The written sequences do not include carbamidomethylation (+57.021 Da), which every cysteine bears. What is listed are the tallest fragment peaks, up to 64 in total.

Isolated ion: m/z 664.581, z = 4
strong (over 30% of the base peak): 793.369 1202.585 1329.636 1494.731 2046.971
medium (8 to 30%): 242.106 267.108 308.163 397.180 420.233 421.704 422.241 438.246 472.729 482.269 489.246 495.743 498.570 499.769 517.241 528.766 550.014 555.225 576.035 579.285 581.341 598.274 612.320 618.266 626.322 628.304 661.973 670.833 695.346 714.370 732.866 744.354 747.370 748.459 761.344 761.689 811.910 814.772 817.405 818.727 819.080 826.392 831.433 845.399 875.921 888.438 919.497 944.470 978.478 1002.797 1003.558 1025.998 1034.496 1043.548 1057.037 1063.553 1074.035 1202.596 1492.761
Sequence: TTGLHVDYFKPGHPQALCVHSYK
Confidence: probable, 90%
Other possibilities: none close
Mods: only the fixed ones
Elemental formula: C121H179N33O33S
Calculated monoisotopic mass: 2654.3064 Da
Matched intensity: 17%
Backbone bonds with an ion: 6 of 22
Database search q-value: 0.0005
Protein match: Dynein regulatory complex subunit 7 (Drc7, Q6V3W6)
Protein positions: 497-519
Organism: Mus musculus
Precursor neutral mass: 2654.295 Da
Identified fragments:
m/z 308.163: y_5-18^2
m/z 397.180: y_6^2
m/z 489.246: y_8^2
m/z 517.241: y_4-17
m/z 747.370: y_13^2
m/z 793.369: y_6
m/z 888.438: y_7-18
m/z 1034.496: b_9
m/z 1202.596: y_10
m/z 2046.971: y_17

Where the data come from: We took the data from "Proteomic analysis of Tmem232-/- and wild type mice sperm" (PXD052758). Sampled organism(s): Mus musculus. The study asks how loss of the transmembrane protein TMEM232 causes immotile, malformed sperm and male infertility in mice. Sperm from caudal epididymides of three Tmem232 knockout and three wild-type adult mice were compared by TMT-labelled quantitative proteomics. Recorded for this sample: material: sperm from caudal epididymis; time: 8 weeks old; multiplexed genotypes: Tmem232 knockout and wild type. Digest: trypsin. Acquisition instrument: timsTOF Pro. Note that fragments of known charge are reported as if singly charged.